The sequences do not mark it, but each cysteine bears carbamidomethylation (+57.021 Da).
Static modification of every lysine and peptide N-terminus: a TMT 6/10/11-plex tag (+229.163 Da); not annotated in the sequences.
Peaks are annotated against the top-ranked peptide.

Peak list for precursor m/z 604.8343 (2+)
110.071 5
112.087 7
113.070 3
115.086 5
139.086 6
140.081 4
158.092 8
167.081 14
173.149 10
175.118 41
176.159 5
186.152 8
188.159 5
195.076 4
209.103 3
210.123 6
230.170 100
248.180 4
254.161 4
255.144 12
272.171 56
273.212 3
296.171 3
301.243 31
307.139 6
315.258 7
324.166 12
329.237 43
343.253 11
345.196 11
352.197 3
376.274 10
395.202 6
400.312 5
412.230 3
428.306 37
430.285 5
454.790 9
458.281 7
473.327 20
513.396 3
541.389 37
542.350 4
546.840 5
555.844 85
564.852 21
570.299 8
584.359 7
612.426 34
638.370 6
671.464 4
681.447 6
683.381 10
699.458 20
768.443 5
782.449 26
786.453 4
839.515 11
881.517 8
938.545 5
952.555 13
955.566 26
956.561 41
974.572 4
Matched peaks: 175.12 = y1 +R, 272.17 = y2 +P, 329.24 = b1 +V, 428.31 = b2 +V, 541.39 = b3 +L, 612.43 = b4 +A, 699.46 = b5 +S, 158.09 = y1-NH3, 254.16 = y2-H2O, 255.14 = y2-NH3, 412.23 = y4-H3PO4, 570.30 = y6-H3PO4, 683.38 = y7-H3PO4, 782.45 = y8-H3PO4, 681.45 = b5-H2O, 839.52 = b7-H3PO4, 301.24 = a1, 400.31 = a2, 513.40 = a3, 671.46 = a5, 555.84 = precursor-H3PO4^2+, 112.09 = immonium R-NH3, 230.17 = tag ion
Best match: VVLASAS[+79.9663]PR (99%)
Theoretical neutral mass: 1207.6529 Da
Matched intensity: 63%
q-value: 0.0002
Measured neutral mass: 1207.654 Da
Residues whose order the peaks leave open: A6-S7

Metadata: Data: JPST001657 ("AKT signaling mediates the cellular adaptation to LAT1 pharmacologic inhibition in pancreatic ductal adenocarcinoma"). The sample derives from Homo sapiens. The peptides come from proteins digested with trypsin. The measurements were made on Q Exactive.